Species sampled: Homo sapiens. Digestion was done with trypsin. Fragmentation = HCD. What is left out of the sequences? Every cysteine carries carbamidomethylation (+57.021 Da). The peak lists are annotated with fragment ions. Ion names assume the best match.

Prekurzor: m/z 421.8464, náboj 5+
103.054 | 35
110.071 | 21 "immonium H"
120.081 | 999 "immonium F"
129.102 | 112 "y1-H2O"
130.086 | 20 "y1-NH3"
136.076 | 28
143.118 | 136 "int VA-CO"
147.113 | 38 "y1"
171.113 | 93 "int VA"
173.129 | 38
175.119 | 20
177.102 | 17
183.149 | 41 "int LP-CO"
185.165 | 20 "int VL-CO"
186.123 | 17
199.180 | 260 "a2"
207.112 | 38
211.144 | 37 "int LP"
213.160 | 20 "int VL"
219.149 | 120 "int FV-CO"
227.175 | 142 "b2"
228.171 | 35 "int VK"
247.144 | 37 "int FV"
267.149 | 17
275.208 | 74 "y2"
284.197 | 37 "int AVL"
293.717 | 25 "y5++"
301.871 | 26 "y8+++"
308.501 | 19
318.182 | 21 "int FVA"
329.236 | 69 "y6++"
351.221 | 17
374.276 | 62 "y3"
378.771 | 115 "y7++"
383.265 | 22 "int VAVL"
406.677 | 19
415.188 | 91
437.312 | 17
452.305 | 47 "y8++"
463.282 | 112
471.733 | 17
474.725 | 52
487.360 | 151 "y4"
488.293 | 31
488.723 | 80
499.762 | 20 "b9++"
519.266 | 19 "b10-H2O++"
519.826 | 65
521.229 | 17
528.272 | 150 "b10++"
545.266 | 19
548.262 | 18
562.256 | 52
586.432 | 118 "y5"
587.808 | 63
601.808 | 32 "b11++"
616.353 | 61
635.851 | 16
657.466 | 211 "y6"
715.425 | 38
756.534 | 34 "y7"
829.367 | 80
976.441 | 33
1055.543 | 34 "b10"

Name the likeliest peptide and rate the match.
ILPHHQNTGGFFVAVLVKK
Conf.: 99%

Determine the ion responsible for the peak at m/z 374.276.
Identity of m/z 374.276: y3 - the last 3 residues (VKK), charge 1+.

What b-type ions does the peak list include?
b2, b9, b10 and b11.